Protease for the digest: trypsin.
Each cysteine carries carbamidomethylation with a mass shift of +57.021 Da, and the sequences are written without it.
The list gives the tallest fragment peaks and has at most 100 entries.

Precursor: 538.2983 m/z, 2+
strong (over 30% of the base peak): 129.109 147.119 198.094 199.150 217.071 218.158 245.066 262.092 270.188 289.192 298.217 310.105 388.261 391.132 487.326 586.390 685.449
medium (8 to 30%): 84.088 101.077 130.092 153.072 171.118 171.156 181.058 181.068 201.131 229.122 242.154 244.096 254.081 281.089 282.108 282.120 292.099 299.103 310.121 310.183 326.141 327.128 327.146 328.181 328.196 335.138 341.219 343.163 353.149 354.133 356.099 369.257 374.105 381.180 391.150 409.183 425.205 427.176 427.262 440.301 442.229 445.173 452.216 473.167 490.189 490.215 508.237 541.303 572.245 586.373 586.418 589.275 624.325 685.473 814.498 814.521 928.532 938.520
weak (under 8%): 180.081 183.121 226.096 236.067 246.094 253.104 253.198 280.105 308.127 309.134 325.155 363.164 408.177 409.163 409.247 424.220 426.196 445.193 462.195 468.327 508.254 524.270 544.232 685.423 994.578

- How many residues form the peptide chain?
  Length: 10 residues.

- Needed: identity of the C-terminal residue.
  Lysine, written K.

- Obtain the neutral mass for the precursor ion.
  The m/z less the proton mass (1.00728), all multiplied by 2, is 1074.582 Da.

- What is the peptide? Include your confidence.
  M[+15.9949]NEVVVVAAK
Probability: 0.99

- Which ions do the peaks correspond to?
  289.192: y3; 327.128: b3-CH4SO; 341.219: internal VVAA; 343.163: internal NEV; 374.105: b3-NH3; 388.261: y4; 391.132: b3; 426.196: b4-CH4SO; 442.229: internal NEVV; 473.167: b4-NH3; 487.326: y5; 490.189: b4; 572.245: b5-NH3; 586.390: y6; 589.275: b5; 685.449: y7; 814.498: y8; 928.532: y9

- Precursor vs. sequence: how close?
  Referenced to the computed m/z of 538.2944, the error is +7.2 ppm.

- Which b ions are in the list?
  b3, b4 and b5.